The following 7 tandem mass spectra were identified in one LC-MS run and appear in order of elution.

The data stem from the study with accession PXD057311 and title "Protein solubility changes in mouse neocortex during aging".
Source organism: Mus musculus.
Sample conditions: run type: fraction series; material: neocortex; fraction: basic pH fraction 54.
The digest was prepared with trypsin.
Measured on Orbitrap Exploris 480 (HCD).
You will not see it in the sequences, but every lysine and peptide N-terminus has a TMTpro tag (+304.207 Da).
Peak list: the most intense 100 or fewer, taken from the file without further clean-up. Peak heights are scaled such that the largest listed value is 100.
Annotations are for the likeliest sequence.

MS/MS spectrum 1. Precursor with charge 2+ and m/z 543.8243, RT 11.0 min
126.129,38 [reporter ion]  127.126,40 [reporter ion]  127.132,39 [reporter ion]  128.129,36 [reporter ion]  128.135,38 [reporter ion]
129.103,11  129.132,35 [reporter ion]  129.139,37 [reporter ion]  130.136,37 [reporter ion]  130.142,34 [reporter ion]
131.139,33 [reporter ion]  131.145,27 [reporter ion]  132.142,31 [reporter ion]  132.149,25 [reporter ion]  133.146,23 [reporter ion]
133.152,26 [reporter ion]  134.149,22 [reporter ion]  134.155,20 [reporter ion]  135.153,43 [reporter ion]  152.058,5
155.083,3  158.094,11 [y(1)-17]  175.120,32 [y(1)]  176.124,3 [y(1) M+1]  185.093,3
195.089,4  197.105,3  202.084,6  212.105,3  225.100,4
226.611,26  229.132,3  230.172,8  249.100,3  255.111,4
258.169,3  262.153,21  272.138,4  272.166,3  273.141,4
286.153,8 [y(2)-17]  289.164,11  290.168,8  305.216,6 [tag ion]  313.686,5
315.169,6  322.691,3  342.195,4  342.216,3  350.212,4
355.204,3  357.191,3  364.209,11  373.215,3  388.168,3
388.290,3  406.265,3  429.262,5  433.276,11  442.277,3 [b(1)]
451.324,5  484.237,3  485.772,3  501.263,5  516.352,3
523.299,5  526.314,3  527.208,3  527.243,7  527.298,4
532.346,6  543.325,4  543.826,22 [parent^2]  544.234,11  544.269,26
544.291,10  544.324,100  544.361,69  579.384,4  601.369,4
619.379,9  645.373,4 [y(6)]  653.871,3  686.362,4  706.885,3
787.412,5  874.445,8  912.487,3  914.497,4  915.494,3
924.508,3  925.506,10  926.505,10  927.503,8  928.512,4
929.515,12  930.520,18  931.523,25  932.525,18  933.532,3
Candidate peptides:
1. HGTALQR (0.90)
Molecular formula: C40[13C]7H80N14[15N]2O13 | Species: Mus musculus

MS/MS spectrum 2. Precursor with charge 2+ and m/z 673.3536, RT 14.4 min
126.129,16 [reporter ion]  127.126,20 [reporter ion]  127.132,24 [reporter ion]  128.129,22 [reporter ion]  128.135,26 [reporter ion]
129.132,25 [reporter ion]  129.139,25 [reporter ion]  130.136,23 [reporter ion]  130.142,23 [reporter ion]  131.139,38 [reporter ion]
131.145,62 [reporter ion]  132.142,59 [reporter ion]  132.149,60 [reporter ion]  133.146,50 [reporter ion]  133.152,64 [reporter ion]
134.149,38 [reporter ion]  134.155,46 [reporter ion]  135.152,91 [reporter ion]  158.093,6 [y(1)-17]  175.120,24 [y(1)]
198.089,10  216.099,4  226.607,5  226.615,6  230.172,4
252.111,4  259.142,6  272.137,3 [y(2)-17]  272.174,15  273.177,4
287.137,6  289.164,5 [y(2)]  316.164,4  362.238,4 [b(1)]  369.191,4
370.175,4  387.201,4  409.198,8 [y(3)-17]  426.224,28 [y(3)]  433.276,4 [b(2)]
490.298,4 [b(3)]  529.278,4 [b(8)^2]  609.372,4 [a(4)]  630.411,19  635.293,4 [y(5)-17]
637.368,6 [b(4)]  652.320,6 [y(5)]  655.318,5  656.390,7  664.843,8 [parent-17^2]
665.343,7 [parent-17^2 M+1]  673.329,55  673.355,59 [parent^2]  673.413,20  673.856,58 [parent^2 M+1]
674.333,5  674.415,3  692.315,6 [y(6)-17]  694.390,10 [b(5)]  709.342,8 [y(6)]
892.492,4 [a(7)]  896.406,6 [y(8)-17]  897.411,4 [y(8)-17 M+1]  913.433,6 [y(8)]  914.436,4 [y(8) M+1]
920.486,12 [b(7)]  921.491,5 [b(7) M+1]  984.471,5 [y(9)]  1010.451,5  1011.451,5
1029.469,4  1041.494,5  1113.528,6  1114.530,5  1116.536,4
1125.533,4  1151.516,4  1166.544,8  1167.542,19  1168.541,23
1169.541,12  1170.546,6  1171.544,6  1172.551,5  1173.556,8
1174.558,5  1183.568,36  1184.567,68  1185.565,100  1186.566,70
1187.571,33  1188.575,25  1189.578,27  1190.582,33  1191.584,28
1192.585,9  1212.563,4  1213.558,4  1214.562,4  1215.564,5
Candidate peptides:
1. GAGFGPEHNR (0.99)
Molecular formula: C52[13C]7H89N17[15N]2O17 | Species: Mus musculus

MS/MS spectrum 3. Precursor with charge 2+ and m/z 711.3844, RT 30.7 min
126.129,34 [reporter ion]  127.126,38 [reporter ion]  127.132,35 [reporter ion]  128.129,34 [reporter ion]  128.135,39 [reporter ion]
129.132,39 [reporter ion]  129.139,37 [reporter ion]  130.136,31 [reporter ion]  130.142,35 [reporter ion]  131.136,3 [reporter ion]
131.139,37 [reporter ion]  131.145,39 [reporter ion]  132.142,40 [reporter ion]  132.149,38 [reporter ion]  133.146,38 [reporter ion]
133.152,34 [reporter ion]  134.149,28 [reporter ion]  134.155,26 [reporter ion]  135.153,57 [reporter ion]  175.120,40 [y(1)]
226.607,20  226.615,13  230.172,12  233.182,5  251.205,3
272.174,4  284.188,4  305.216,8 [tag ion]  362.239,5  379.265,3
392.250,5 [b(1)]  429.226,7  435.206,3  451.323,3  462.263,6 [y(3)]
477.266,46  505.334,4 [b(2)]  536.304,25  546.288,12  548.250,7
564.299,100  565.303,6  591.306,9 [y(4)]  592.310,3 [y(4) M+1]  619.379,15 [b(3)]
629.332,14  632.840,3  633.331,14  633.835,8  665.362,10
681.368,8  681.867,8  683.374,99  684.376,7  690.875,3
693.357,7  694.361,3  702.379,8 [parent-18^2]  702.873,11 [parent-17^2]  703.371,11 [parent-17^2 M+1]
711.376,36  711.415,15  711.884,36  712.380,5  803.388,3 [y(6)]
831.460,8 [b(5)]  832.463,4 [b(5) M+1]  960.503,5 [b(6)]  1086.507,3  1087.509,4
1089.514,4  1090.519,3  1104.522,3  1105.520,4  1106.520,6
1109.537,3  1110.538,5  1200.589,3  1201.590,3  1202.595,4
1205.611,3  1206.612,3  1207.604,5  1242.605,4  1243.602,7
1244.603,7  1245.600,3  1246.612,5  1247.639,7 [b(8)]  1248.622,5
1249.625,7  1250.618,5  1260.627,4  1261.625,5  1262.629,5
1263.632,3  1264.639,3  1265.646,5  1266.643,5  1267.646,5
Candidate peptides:
1. SLNPDEMRR (0.99)
Molecular formula: C52[13C]7H101N17[15N]2O19S | Species: Mus musculus

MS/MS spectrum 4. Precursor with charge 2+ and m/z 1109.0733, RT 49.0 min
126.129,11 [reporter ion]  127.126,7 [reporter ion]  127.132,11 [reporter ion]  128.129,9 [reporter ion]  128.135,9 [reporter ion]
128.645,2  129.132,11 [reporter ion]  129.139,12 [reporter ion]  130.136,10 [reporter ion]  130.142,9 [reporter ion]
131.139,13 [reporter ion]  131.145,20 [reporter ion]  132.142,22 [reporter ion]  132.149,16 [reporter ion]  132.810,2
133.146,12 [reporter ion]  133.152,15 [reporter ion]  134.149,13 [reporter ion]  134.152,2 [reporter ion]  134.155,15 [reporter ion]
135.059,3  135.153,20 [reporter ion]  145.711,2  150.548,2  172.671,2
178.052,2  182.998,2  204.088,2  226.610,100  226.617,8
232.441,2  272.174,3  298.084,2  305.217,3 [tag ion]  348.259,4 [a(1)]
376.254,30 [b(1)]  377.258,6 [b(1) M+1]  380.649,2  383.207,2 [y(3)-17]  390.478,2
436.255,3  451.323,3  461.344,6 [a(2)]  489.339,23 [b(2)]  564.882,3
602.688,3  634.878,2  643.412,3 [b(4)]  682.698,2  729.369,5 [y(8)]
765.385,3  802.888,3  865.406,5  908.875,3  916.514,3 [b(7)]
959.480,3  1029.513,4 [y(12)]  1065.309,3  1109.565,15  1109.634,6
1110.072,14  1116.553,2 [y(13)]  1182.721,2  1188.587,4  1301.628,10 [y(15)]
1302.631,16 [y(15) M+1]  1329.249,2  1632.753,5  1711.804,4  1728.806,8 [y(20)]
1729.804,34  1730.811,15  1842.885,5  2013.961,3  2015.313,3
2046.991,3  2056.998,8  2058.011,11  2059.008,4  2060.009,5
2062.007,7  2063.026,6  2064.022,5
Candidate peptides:
1. ALPGGTDNASAASAAGGSGPQR (0.90)
Molecular formula: C84[13C]7H150N28[15N]2O34 | Species: Mus musculus

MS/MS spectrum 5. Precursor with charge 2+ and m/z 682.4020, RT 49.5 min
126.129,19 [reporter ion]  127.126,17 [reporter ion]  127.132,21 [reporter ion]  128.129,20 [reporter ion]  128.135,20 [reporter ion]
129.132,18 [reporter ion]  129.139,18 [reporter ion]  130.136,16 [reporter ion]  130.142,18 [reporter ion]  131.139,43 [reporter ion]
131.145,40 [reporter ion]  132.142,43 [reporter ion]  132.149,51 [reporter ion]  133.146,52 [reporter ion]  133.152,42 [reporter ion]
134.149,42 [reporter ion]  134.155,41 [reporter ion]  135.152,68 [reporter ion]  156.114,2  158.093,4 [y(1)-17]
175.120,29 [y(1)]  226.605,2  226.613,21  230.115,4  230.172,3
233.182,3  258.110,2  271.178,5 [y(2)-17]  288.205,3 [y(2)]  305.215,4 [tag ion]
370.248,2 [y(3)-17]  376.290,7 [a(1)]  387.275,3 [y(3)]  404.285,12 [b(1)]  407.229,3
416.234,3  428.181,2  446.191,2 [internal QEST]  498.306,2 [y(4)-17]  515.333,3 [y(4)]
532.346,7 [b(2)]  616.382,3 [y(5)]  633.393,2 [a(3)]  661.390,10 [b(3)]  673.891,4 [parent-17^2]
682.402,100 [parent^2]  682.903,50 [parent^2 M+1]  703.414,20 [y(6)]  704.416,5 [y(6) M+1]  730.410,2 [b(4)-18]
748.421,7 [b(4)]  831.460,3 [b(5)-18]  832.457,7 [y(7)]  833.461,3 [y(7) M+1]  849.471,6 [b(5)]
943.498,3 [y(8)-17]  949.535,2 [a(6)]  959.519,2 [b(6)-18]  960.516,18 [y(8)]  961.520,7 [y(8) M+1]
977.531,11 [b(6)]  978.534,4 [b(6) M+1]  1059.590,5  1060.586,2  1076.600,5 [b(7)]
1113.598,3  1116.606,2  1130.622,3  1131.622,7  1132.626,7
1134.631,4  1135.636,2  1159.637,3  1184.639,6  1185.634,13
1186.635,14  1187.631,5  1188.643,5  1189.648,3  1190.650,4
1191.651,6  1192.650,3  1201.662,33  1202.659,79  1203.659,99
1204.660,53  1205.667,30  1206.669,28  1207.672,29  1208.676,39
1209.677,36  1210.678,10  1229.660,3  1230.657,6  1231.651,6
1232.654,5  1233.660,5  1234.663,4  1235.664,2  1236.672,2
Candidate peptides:
1. VQESTQVLR (0.99)
Molecular formula: C52[13C]7H103N15[15N]2O19

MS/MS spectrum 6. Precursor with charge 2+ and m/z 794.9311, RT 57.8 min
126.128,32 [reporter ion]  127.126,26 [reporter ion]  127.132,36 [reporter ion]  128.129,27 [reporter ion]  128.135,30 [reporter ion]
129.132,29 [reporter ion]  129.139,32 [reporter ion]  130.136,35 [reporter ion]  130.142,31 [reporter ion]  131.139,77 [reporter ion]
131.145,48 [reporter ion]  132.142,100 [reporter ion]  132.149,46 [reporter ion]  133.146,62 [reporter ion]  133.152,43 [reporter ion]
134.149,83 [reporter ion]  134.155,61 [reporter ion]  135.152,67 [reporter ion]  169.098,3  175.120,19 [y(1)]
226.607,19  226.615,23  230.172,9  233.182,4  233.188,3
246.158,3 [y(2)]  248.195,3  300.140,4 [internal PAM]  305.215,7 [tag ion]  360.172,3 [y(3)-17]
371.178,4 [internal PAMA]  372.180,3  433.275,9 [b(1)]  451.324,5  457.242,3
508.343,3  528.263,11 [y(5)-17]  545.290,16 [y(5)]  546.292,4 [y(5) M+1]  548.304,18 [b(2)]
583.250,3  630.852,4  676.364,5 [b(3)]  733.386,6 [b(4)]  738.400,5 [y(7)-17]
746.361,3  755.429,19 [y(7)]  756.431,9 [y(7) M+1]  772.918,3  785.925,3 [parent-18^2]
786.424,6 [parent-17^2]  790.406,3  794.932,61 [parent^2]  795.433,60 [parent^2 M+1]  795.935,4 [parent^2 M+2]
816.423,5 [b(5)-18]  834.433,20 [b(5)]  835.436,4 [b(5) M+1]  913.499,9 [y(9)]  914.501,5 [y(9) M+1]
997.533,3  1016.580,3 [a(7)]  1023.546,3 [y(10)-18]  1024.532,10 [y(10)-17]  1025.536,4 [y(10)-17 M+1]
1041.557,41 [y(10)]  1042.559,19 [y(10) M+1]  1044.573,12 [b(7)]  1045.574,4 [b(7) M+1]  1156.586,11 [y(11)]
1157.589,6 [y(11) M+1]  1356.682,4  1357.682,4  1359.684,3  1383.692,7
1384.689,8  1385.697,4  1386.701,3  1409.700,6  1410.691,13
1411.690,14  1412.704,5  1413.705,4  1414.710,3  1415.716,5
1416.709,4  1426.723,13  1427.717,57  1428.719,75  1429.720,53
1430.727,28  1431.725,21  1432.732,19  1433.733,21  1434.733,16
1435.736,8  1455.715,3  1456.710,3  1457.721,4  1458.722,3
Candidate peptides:
1. QDQGTPLPAMAR (0.99)
Molecular formula: C61[13C]7H114N18[15N]2O21S | Species: Mus musculus

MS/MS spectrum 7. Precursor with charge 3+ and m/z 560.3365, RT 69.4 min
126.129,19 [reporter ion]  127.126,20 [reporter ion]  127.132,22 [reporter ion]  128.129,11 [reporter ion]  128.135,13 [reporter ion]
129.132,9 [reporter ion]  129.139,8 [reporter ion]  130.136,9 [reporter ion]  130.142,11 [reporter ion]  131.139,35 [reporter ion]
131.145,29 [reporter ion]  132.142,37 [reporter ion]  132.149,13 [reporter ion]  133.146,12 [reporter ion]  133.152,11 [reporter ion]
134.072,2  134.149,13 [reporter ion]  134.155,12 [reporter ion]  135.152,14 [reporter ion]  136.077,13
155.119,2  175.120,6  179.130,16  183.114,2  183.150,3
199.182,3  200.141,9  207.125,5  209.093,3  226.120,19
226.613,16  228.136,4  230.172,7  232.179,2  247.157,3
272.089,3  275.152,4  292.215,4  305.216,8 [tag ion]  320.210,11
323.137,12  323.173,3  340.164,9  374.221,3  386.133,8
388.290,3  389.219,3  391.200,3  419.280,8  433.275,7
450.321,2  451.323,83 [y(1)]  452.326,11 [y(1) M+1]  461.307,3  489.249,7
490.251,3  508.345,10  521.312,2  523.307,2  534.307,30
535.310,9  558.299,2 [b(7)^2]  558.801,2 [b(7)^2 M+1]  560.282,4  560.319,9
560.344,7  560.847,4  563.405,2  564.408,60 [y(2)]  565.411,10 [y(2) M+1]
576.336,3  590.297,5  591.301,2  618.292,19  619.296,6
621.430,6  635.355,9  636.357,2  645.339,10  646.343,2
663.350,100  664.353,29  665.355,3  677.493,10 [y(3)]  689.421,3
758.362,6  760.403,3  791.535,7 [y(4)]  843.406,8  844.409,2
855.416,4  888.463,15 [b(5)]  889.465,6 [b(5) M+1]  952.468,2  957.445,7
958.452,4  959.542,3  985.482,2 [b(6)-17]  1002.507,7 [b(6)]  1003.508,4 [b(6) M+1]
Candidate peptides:
1. FGQNHNLLK (0.85)
Molecular formula: C64[13C]14H125N17[15N]4O19 | Species: Mus musculus